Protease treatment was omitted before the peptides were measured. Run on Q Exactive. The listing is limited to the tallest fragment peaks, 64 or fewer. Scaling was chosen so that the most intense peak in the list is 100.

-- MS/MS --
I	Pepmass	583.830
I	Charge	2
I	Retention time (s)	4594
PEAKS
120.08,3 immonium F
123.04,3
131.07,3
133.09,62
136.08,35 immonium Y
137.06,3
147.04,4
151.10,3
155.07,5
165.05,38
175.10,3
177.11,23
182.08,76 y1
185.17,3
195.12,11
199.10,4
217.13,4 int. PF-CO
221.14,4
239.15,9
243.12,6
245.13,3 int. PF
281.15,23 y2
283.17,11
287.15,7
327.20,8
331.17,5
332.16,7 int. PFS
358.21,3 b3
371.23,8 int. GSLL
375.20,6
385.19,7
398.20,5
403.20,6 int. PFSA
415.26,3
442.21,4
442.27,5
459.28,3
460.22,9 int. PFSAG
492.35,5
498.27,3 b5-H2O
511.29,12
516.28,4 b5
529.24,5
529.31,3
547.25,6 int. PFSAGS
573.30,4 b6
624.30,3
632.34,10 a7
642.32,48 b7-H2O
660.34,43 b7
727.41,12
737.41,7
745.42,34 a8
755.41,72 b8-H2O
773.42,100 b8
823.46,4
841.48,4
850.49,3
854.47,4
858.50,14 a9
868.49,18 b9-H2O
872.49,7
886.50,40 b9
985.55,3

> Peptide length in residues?
It has 11 residues.

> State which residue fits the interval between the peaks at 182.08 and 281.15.
It works out to 99.07, which fits valine (V) (residue mass 99.07).

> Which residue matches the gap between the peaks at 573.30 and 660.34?
The spacing of 87.04 matches serine (S), whose residue mass is 87.03.

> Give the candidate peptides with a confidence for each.
- LPFSAGSLLVY (prob. 99%)

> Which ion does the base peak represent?
Assignment for m/z 773.42: b8, i.e. the first 8 residues (LPFSAGSL), charge 1+.